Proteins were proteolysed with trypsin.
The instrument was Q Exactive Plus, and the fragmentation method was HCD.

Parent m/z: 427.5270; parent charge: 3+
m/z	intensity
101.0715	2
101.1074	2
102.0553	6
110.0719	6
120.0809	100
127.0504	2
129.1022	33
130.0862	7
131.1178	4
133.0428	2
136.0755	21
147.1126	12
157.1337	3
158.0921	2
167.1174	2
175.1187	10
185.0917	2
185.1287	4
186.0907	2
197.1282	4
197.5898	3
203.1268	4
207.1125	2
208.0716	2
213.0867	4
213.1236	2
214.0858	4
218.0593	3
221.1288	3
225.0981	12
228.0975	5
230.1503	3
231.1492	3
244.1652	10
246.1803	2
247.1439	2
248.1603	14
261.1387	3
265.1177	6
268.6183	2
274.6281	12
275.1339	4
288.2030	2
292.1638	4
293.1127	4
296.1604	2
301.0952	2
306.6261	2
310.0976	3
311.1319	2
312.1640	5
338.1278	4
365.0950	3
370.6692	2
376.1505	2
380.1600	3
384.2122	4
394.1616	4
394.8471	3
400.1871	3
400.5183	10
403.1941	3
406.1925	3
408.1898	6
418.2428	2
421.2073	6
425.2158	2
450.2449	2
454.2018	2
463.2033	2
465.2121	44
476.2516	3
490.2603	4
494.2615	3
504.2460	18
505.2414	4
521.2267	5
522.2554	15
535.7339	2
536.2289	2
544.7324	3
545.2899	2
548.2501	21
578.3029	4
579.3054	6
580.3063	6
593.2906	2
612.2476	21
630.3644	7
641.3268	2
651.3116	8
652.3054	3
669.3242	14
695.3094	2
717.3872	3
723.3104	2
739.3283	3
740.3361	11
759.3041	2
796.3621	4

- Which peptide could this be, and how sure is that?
  KYETFM[+15.9949]GC[+57.0215]TK
Conf.: secure, 99%

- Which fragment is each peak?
  a1 = 101.1074, Imm-E = 102.0553, Imm-F = 120.0809, y1-H2O = 129.1022, y1-NH3 = 130.0862, Imm-C(cam) = 133.0428, Imm-Y = 136.0755, y1 = 147.1126, int(GC[+57.0215]) = 218.0593, y2-H2O = 230.1503, y2 = 248.1603, int(YE-CO) = 265.1177, y5-CH4SO²⁺ = 274.6281, b2 = 292.1638, int(YE) = 293.1127, y5²⁺ = 306.6261, int(M[+15.9949]GC[+57.0215]) = 365.0950, int(YET-H2O) = 376.1505, y6²⁺ = 380.1600, int(YET) = 394.1616, b3-H2O = 403.1941, precursor-CH4SO³⁺ = 406.1925, y3 = 408.1898, b3 = 421.2073, y4 = 465.2121, a4 = 494.2615, b4-H2O = 504.2460, b4 = 522.2554, y5-CH4SO = 548.2501, y5 = 612.2476, a5 = 641.3268, b5-H2O = 651.3116, b5 = 669.3242, y7-CH4SO = 796.3621

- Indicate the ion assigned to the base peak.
  m/z 120.0809 corresponds to Imm-F, i.e. the immonium ion of phenylalanine.

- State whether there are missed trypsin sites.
  Total missed: 1 (after K1).